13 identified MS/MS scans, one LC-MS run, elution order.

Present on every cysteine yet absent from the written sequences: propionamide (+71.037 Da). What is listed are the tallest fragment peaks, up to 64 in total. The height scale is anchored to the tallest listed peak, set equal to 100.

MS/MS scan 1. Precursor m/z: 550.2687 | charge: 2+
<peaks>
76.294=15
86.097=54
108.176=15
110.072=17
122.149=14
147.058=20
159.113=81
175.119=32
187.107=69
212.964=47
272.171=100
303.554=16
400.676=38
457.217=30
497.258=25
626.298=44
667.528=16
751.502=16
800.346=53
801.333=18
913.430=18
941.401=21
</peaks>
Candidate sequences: {"SVLCEGHQR": "very high, 99%"}
Calculated mass: 1098.5240 Da | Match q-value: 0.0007 | Order not fixed by the main ion series: S1-V2, G6-Q8
Peak assignments: 86.097 [immonium L/I], 110.072 [immonium H], 159.113 [a2], 175.119 [y1], 187.107 [b2], 400.676 [y6²⁺], 457.217 [y7²⁺], 497.258 [y4], 626.298 [y5], 800.346 [y6], 913.430 [y7]

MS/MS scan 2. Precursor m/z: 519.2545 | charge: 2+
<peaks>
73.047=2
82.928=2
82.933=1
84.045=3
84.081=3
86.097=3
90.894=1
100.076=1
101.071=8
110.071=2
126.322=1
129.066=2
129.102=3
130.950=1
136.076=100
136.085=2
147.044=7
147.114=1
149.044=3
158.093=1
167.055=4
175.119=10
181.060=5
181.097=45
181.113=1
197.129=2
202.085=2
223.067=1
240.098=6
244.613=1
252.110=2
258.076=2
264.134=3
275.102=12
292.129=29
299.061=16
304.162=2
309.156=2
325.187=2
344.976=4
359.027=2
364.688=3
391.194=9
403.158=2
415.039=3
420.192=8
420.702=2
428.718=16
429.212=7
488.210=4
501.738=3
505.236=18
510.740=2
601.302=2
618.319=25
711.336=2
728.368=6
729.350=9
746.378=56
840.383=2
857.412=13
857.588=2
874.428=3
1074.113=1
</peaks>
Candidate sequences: {"YQQLNSER": "very high, 99%"}
Calculated mass: 1036.4938 Da | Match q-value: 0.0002 | Order not fixed by the main ion series: none
Peak assignments: 84.045 [immonium E-H2O], 86.097 [immonium L/I], 101.071 [immonium Q], 136.076 [immonium Y], 158.093 [y1-NH3], 175.119 [y1], 244.613 [y4-NH3²⁺], 264.134 [a2], 275.102 [b2-NH3], 292.129 [b2], 304.162 [y2], 364.688 [y6-H2O²⁺], 391.194 [y3], 403.158 [b3-NH3], 420.192 [b3], 428.718 [y7-H2O²⁺], 429.212 [y7-NH3²⁺], 488.210 [y4-NH3], 505.236 [y4], 510.740 [prec-NH3²⁺], 601.302 [y5-NH3], 618.319 [y5], 728.368 [y6-H2O], 729.350 [y6-NH3], 746.378 [y6], 857.412 [y7-NH3], 874.428 [y7]

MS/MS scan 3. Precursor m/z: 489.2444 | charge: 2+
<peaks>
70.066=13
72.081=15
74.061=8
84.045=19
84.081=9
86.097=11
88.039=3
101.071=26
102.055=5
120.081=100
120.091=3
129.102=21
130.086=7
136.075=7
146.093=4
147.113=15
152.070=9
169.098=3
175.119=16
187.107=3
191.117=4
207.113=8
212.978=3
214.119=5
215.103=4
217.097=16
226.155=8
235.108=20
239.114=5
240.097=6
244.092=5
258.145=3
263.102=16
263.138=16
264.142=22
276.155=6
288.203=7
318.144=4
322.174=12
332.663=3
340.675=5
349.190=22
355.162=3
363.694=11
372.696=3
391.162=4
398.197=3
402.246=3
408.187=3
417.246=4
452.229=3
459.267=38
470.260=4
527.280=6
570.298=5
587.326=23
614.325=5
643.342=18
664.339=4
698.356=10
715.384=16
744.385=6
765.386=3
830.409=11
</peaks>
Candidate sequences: {"FDQQGNLR": "very high, 99%"}
Calculated mass: 976.4726 Da | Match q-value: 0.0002 | Order not fixed by the main ion series: none
Peak assignments: 84.045 [immonium Q-NH3], 86.097 [immonium L/I], 88.039 [immonium D], 101.071 [immonium Q], 120.081 [immonium F], 175.119 [y1], 235.108 [a2], 244.092 [internal-DQ], 263.102 [b2], 288.203 [y2], 391.162 [b3], 402.246 [y3], 459.267 [y4], 570.298 [y5-NH3], 587.326 [y5], 698.356 [y6-NH3], 715.384 [y6], 830.409 [y7]

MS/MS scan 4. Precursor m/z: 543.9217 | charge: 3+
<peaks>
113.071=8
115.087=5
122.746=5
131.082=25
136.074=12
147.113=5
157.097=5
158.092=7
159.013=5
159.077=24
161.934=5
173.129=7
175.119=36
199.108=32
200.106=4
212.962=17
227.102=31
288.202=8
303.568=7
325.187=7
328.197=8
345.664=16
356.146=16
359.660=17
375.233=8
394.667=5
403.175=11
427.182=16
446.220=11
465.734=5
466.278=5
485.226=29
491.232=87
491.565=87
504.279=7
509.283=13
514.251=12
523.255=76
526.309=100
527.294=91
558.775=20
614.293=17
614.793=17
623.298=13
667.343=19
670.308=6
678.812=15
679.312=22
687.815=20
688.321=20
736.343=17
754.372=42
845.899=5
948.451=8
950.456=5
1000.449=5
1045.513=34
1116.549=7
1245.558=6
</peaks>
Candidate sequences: {"ASPEEAPGHSYESLR": "very high, 99%"}
Calculated mass: 1628.7431 Da | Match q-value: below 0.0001 | Order not fixed by the main ion series: A1-S2
Peak assignments: 131.082 [a2], 136.074 [immonium Y], 158.092 [y1-NH3], 159.077 [b2], 175.119 [y1], 199.108 [internal-PE-CO], 227.102 [internal-PE], 288.202 [y2], 356.146 [internal-PEE], 375.233 [y3], 427.182 [internal-PEEA], 446.220 [y7²⁺], 491.232 [y13³⁺], 491.565 [y13³⁺ isotope], 504.279 [y4], 514.251 [y9-H2O²⁺], 523.255 [y9²⁺], 558.775 [y10²⁺], 614.293 [y11-H2O²⁺], 614.793 [y11-H2O²⁺ isotope], 623.298 [y11²⁺], 667.343 [y5], 678.812 [y12-H2O²⁺], 679.312 [y12-NH3²⁺], 687.815 [y12²⁺], 688.321 [y12²⁺ isotope], 736.343 [y13²⁺], 754.372 [y6], 948.451 [y8], 1045.513 [y9], 1116.549 [y10]

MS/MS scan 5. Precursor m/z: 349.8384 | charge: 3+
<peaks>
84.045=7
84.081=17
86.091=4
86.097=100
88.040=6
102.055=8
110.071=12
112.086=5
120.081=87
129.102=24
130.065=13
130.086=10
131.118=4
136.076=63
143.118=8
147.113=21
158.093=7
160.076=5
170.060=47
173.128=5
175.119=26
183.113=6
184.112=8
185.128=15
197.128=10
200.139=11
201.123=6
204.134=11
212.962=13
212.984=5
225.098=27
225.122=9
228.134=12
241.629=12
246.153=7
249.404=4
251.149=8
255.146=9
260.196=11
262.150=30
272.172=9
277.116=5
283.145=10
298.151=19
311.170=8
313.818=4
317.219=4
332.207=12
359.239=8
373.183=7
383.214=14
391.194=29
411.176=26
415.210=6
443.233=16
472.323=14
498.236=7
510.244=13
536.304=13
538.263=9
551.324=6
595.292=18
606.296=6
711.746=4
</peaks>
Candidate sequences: {"SHWVFESR": "very high, 99%"}
Calculated mass: 1046.4934 Da | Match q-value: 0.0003 | Order not fixed by the main ion series: S1-H2
Peak assignments: 84.045 [immonium E-H2O], 102.055 [immonium E], 110.071 [immonium H], 112.086 [immonium R-NH3], 120.081 [immonium F], 158.093 [y1-NH3], 175.119 [y1], 225.098 [b2], 262.150 [y2], 373.183 [y3-H2O], 391.194 [y3], 411.176 [b3], 510.244 [b4], 538.263 [y4]

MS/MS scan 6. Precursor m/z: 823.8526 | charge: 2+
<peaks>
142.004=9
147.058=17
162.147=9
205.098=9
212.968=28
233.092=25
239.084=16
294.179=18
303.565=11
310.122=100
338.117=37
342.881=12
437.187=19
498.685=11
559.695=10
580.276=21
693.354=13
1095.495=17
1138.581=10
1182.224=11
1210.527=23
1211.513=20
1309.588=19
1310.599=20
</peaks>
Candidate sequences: {"CYVDGSEEIGNDFK": "high, 90%"}
Calculated mass: 1645.6930 Da | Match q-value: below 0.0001 | Order not fixed by the main ion series: C1-Y2, G5-E8, G10-D12, F13-K14
Peak assignments: 147.058 [a1], 294.179 [y2], 310.122 [a2], 338.117 [b2], 437.187 [b3], 580.276 [y5], 693.354 [y6], 1095.495 [y10], 1210.527 [y11], 1309.588 [y12], 1310.599 [y12 isotope]

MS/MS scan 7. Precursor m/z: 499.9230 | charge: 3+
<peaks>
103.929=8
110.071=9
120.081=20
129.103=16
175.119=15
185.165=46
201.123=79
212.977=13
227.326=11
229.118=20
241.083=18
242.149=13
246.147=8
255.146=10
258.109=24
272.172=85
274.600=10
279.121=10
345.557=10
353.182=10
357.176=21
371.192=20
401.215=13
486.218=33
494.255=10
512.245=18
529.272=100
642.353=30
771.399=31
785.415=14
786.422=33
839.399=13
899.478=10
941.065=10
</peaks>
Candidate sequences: {"DLQELQELQEPR": "very high, 99%"}
Calculated mass: 1496.7471 Da | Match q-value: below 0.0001 | Order not fixed by the main ion series: D1-L2, L5-Q6
Peak assignments: 175.119 [y1], 201.123 [a2], 229.118 [b2], 242.149 [internal-LQ], 255.146 [y2-NH3], 258.109 [internal-QE], 272.172 [y2], 353.182 [internal-LQE-H2O], 357.176 [b3], 371.192 [internal-LQE], 401.215 [y3], 486.218 [b4], 512.245 [y4-NH3], 529.272 [y4], 642.353 [y5], 771.399 [y6]

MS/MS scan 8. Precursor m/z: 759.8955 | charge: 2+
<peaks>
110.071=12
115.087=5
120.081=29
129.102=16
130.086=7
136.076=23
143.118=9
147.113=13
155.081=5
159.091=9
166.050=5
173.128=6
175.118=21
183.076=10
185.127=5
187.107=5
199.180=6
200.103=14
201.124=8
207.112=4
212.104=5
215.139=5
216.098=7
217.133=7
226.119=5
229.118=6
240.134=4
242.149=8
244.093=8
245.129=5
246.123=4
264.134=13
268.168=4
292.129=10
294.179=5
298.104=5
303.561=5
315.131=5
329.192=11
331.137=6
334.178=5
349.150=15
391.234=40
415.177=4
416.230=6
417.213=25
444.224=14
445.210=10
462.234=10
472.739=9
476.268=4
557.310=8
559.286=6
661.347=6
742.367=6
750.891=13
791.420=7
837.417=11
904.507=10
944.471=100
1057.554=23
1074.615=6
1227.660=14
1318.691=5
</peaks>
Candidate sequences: {"QYGIIPWNAFPGR": "very high, 99%"}
Calculated mass: 1517.7779 Da | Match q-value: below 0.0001 | Order not fixed by the main ion series: Q1-Y2, P6-F10, P11-G12
Peak assignments: 120.081 [immonium F], 136.076 [immonium Y], 155.081 [internal-PG], 159.091 [immonium W], 175.118 [y1], 217.133 [internal-FP-CO], 245.129 [internal-FP], 264.134 [a2], 292.129 [b2], 329.192 [y3], 331.137 [b3-H2O], 334.178 [internal-YGI], 349.150 [b3], 444.224 [b4-H2O], 445.210 [b4-NH3], 462.234 [b4], 472.739 [y8²⁺], 557.310 [b5-H2O], 750.891 [prec-H2O²⁺], 944.471 [y8], 1057.554 [y9], 1227.660 [y11]

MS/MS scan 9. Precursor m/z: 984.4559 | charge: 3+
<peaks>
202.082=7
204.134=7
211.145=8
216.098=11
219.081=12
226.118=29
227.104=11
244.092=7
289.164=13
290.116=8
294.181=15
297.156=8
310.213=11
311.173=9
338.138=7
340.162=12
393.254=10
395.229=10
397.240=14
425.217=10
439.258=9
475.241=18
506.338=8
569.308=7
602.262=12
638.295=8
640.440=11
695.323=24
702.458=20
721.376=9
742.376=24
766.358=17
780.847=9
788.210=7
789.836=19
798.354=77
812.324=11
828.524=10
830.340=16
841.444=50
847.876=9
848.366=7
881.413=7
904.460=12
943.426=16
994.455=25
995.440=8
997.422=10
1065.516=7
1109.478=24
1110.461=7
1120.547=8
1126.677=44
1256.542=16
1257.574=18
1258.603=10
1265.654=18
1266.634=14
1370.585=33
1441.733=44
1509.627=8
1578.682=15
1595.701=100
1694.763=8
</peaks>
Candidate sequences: {"AM(ox)AETFYLSNIVPQNFDNNAGYWNR": "very high, 99%"}
Calculated mass: 2950.3344 Da | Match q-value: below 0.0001 | Order not fixed by the main ion series: A1-M2, E4-Y7, S9-I11, P13-Q14, N24-R25
Peak assignments: 202.082 [internal-SN], 219.081 [b2], 226.118 [b3-CH4SO], 289.164 [y2], 290.116 [b3], 310.213 [internal-IVP], 340.162 [internal-PQN], 475.241 [y3], 638.295 [y4], 695.323 [y5], 766.358 [y6], 789.836 [y13-NH3²⁺], 798.354 [y13²⁺], 812.324 [b7-H2O], 830.340 [b7], 847.876 [y14²⁺], 943.426 [b8], 994.455 [y8], 1109.478 [y9], 1256.542 [y10], 1257.574 [b11], 1258.603 [y21-NH3²⁺], 1370.585 [y11], 1578.682 [y13-NH3], 1595.701 [y13], 1694.763 [y14]

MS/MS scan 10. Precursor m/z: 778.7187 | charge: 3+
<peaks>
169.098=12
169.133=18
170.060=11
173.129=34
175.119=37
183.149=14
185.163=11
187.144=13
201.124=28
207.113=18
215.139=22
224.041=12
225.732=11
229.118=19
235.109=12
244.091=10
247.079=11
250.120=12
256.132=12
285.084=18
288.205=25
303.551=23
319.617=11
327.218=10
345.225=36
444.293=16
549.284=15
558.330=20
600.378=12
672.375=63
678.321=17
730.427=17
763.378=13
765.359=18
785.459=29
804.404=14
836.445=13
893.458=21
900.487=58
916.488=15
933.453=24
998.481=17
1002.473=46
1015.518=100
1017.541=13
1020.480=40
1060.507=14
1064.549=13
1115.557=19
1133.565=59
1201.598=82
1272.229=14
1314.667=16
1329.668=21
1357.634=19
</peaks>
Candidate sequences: {"KSFWESPASIWDDINNVGLR": "very high, 99%"}
Calculated mass: 2333.1440 Da | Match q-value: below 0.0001 | Order not fixed by the main ion series: K1-W4, P7-A8
Peak assignments: 169.098 [internal-PA], 173.129 [internal-SI-CO], 175.119 [y1], 201.124 [internal-SI], 207.113 [internal-SF-CO], 229.118 [internal-DI], 235.109 [internal-SF], 288.205 [y2], 345.225 [y3], 444.293 [y4], 549.284 [b4], 558.330 [y5], 672.375 [y6], 678.321 [b5], 765.359 [b6], 785.459 [y7], 893.458 [y16²⁺], 900.487 [y8], 933.453 [b8], 998.481 [y9-NH3], 1002.473 [b9-H2O], 1015.518 [y9], 1020.480 [b9], 1115.557 [b10-H2O], 1133.565 [b10], 1201.598 [y10], 1314.667 [y11]

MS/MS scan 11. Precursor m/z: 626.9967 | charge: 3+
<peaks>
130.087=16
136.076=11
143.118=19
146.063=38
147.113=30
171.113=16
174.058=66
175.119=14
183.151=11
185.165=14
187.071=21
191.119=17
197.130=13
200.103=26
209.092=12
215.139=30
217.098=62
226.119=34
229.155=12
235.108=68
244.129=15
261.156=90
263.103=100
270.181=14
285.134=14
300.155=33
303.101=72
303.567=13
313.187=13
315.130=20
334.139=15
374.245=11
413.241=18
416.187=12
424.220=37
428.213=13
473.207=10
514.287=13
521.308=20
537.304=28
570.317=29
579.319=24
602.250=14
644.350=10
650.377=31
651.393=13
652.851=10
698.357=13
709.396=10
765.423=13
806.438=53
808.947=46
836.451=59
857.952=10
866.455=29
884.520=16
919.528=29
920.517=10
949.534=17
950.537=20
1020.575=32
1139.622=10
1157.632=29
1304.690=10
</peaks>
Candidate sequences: {"FDAQLFHTIGVEFLNK": "very high, 99%"}
Calculated mass: 1877.9676 Da | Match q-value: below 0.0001 | Order not fixed by the main ion series: G10-E12
Peak assignments: 130.087 [y1-NH3], 143.118 [internal-IG-CO], 147.113 [y1], 171.113 [internal-IG], 187.071 [internal-DA], 197.130 [internal-TI-H2O], 200.103 [internal-AQ], 215.139 [internal-TI], 235.108 [a2], 244.129 [y2-NH3], 261.156 [y2], 263.103 [b2], 270.181 [internal-IGV], 285.134 [internal-FH], 313.187 [internal-AQL], 315.130 [internal-DAQ], 334.139 [b3], 374.245 [y3], 428.213 [internal-DAQL], 521.308 [y4], 570.317 [y10-H2O²⁺], 579.319 [y10²⁺], 644.350 [y11-NH3²⁺], 652.851 [y11²⁺], 709.396 [y12²⁺], 806.438 [y7], 808.947 [y14²⁺], 857.952 [y15-NH3²⁺], 866.455 [y15²⁺], 919.528 [y8], 1020.575 [y9], 1139.622 [y10-H2O], 1157.632 [y10], 1304.690 [y11]

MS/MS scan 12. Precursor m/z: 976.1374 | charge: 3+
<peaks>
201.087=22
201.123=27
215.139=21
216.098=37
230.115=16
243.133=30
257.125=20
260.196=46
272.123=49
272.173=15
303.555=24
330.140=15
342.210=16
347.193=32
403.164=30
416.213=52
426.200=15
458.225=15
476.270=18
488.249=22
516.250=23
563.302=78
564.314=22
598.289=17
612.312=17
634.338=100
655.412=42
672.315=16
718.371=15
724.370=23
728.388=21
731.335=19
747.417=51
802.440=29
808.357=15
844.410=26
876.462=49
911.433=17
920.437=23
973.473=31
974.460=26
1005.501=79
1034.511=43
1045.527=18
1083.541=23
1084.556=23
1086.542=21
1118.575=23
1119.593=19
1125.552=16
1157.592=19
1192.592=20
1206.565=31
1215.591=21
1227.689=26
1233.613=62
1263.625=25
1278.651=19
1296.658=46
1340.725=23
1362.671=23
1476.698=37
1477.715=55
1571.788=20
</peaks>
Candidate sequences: {"AAEM(ox)LSQLDLFSQNEDLEEIASTDLK": "high, 90%"}
Calculated mass: 2925.3801 Da | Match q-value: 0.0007 | Order not fixed by the main ion series: A1-E3, M4-Q13, T23-D24, L25-K26
Peak assignments: 260.196 [y2], 272.123 [b3], 330.140 [internal-SQN], 476.270 [y4], 563.302 [y5], 634.338 [y6], 747.417 [y7], 876.462 [y8], 1005.501 [y9], 1118.575 [y10], 1215.591 [y11-H2O], 1233.613 [y11], 1362.671 [y12], 1476.698 [y13]

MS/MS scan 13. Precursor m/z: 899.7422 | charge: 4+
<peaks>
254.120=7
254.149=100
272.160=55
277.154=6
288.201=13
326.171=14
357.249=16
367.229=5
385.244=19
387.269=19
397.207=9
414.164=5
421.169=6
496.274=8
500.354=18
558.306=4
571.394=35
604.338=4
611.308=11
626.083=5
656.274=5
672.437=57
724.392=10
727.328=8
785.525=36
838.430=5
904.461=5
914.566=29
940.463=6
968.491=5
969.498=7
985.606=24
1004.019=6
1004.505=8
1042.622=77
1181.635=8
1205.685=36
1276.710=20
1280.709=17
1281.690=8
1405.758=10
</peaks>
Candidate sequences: {"GTLLPLDAVDLTDKLVSYYLEAYGAELTALVLR": "high, 90%"}
Calculated mass: 3594.9437 Da | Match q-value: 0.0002 | Order not fixed by the main ion series: G1-L3, P5-L20, L32-R33
Peak assignments: 254.149 [b3-H2O], 272.160 [b3], 277.154 [internal-YL], 288.201 [y2], 326.171 [internal-PLD], 357.249 [a4], 367.229 [b4-H2O], 385.244 [b4], 387.269 [y3], 397.207 [internal-PLDA], 414.164 [internal-SYY], 421.169 [internal-EAYG], 496.274 [internal-PLDAV], 500.354 [y4], 571.394 [y5], 672.437 [y6], 785.525 [y7], 914.566 [y8], 985.606 [y9], 1042.622 [y10], 1205.685 [y11], 1276.710 [y12], 1405.758 [y13]

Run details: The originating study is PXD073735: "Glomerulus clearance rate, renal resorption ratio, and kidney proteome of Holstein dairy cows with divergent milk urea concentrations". The biological material was derived from Bos taurus. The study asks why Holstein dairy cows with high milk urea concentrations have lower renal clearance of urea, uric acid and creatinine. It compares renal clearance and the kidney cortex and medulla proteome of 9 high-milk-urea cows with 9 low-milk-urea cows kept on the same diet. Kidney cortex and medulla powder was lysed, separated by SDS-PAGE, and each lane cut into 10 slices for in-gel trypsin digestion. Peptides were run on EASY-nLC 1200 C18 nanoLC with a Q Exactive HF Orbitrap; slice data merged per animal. The sample: strain: German Holstein; material: kidney cortex and medulla; medium: total mixed ration, 15% crude protein. Enzymatic digestion was performed using trypsin. The mass spectrometer used for acquisition was Q Exactive HF.